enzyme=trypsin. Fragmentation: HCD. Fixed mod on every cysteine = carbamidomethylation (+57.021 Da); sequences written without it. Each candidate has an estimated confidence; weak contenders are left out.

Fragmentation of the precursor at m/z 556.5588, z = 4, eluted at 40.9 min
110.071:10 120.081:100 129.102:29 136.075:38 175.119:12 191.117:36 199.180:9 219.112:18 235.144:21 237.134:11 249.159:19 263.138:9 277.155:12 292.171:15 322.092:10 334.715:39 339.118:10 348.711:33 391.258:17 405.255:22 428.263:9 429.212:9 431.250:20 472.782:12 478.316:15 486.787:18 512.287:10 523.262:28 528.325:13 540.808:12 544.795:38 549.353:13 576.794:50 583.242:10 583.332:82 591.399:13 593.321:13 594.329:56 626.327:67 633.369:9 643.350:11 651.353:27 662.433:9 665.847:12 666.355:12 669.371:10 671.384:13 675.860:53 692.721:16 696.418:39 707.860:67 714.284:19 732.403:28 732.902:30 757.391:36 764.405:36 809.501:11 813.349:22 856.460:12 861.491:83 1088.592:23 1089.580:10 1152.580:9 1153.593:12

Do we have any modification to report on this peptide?
Yes. Modification list: oxidation on M12.

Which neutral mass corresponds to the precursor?
First m/z − 1.00728, then × 4: 2222.206 Da.

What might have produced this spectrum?
FAKVHILYVGSM(+15.99)PLKNSFR
Chance of being right: 99%

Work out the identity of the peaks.
110.07: imm. H, 120.08: imm. F, 136.08: imm. Y, 175.12: y(1), 191.12: a(2), 219.11: b(2), 235.14: internal-YV-CO, 237.13: internal-VH, 249.16: internal-LY-CO, 263.14: internal-YV, 277.16: internal-LY, 292.17: b(5)^2+, 348.71: b(6)^2+, 405.26: b(7)^2+, 428.26: b(4)-H2O, 431.25: y(7)^2+, 478.32: internal-KVHI, 486.79: b(8)^2+, 523.26: y(4), 544.80: y(10)-CH4SO^2+, 576.79: y(10)^2+, 583.33: b(5), 593.32: y(15)^3+, 594.33: y(11)-CH4SO^2+, 626.33: y(11)^2+, 651.35: y(5), 675.86: y(12)-CH4SO^2+, 692.72: y(18)^3+, 696.42: b(6), 707.86: y(12)^2+, 732.40: y(13)-CH4SO^2+, 732.90: y(13)-CH4SO^2+ isotope, 764.41: y(13)^2+, 809.50: b(7), 861.49: y(7), 1152.58: y(10), 1153.59: y(10) isotope

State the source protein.
Exosome complex component CSL4 (EXOSC1, Q9Y3B2), residues 82 to 100.

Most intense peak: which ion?
It is imm. F at m/z 120.081: the immonium ion of phenylalanine.